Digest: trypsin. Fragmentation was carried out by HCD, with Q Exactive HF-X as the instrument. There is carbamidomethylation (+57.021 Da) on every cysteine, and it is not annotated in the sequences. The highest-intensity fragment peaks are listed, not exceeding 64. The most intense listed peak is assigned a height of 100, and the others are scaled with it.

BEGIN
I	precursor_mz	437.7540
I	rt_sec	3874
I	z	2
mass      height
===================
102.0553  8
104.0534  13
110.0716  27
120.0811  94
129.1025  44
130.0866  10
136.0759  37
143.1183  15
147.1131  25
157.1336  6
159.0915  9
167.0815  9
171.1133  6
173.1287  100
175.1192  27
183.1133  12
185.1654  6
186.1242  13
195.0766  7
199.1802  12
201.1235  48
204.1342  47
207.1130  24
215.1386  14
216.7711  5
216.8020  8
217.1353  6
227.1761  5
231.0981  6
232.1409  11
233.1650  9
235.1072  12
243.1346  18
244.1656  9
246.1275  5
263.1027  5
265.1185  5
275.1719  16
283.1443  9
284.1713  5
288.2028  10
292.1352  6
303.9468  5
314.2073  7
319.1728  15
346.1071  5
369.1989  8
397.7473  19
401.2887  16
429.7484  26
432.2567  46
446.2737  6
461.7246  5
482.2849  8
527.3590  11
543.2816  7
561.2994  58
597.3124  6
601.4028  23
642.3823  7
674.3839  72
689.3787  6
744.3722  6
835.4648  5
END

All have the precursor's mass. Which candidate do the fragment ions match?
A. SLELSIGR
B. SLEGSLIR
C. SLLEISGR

SLLEISGR (C). b and y ions matched in the spectrum: 5 for A, 5 for B and 8 for C.

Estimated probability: 99%
Identified fragments:
173.1287 → a2
674.3839 → y6
561.2994 → y5
201.1235 → b2
432.2567 → y4
175.1192 → y1
319.1728 → y3
183.1133 → b2-H2O
232.1409 → y2
102.0553 → immonium E
314.2073 → b3